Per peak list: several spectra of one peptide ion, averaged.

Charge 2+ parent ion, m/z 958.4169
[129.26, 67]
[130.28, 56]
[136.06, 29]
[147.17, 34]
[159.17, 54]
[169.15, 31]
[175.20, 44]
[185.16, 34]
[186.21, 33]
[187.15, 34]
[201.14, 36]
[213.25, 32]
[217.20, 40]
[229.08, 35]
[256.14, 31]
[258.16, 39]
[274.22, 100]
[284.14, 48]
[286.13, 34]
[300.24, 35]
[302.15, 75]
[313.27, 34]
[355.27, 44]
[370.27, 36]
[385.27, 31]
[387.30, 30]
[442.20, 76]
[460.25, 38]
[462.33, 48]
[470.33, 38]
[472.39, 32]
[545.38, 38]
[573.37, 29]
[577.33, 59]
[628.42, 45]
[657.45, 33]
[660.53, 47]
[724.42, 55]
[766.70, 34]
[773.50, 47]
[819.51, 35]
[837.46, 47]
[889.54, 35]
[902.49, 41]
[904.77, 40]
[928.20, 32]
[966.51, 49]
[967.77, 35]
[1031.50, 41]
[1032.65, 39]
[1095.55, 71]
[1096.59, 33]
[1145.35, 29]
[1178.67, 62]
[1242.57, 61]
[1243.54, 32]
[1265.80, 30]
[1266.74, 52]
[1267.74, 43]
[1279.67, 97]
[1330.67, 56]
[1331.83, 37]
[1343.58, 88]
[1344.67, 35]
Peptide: DWTGLTFEEIM(ox)DEADK (0.99)
Chemical formula: C83H122N18O32S
Monoisotopic mass: 1914.8193 Da
Bond coverage: 11 of 15
Fragment matches: a2+ = 274.22, y11+ = 1343.58, b2+ = 302.15, y9+ = 1095.55, y10+ = 1242.57, y5+ = 577.33, y6+ = 724.42, imm. W = 159.17, y8+ = 966.51, b2-H2O+ = 284.14, y4+ = 462.33, y7+ = 837.46, b4+ = 460.25, y11+ 13C = 1344.67, y1+ = 147.17, y9+ 13C = 1096.59, y10+ 13C = 1243.54, b3-H2O+ = 385.27, b5+ = 573.37

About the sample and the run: Taxon: Zea mays. Fragmented by HCD. Expect fragment mass errors of up to 0.5 m/z.